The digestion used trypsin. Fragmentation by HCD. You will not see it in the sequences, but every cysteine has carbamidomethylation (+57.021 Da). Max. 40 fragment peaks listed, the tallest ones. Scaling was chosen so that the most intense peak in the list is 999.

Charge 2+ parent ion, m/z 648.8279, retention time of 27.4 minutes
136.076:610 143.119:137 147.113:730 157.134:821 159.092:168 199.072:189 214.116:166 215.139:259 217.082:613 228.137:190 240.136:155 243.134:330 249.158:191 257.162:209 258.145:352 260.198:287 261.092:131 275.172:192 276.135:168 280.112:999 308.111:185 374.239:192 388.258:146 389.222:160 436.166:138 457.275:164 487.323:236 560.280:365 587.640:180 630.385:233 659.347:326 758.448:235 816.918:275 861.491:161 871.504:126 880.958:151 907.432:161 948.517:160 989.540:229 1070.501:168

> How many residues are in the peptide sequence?
10 residues.

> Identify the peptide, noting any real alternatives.
CFQCTLLVQK [0.99]

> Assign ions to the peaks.
147.113: y1; 275.172: y2; 374.239: y3; 487.323: y4; 861.491: y7; 989.540: y8; 308.111: b2; 436.166: b3; 257.162: y2-H2O; 258.145: y2-NH3; 280.112: a2

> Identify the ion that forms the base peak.
m/z 280.112 is a2: the first 2 residues (CF), charge 1+, minus CO.